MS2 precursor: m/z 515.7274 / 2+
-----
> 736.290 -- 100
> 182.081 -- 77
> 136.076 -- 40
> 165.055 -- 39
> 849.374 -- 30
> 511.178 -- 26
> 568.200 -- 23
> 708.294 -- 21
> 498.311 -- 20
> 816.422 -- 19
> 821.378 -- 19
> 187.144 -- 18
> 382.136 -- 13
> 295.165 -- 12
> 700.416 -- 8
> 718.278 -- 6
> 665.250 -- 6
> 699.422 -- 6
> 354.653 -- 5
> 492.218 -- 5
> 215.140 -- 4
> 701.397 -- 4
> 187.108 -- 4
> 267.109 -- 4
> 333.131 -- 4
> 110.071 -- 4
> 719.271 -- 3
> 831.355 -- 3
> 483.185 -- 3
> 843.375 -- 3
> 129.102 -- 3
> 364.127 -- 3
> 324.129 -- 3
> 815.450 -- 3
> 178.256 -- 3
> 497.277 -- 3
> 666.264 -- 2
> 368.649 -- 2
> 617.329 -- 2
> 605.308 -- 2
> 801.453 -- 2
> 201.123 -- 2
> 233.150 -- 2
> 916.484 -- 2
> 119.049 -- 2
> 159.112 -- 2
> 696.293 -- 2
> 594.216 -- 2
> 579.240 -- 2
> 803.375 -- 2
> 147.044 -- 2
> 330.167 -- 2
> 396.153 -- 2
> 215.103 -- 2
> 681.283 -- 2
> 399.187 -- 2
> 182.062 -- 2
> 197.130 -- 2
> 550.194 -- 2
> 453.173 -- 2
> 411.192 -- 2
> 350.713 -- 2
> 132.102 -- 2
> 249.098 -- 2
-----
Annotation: y_1 +Y = 182.081 | y_2 +L = 295.165 | b_3 +DEH = 382.136 | b_4 +E = 511.178 | b_5 +G = 568.200 | b_6 +P = 665.250 | b_6²⁺ = 333.131 | b_7 +A = 736.290 | b_7²⁺ = 368.649 | b_8 +L = 849.374 | b_3-H2O = 364.127 | b_5-H2O = 550.194 | b_7-H2O = 718.278 | a_4 = 483.185 | a_7 = 708.294 | a_8 = 821.378 | int. EH-H2O = 249.098 | int. EH = 267.109 | int. HEG = 324.129 | int. EHE = 396.153 | int. EHEG = 453.173 | H immonium = 110.071 | Y immonium = 136.076
Interpretation: DEHEGPALY
Probability correct: 99%
Not ruled out: -
Modified residues: none
Elemental formula: C45H63N11O17
Monoisotopic mass: 1029.4403 Da
Mass error: -0.1 ppm
Matched intensity: 67%
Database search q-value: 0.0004
From protein: Proteasome subunit beta type-2 (PSMB2, P49721)
Protein positions: 108-116
Order taken from the database: D1-H3

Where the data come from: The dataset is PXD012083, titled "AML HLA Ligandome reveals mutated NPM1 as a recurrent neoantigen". In terms of species, the sample is from Homo sapiens. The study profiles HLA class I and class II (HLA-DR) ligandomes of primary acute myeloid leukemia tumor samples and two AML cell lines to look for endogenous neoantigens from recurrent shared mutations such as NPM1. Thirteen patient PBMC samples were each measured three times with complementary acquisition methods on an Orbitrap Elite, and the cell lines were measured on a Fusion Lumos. The sample: clinical group: acute myeloid leukemia; extract: HLA-bound peptides (immunoprecipitation). Digestion: none; peptides measured without protease treatment. Precursors were fragmented using HCD.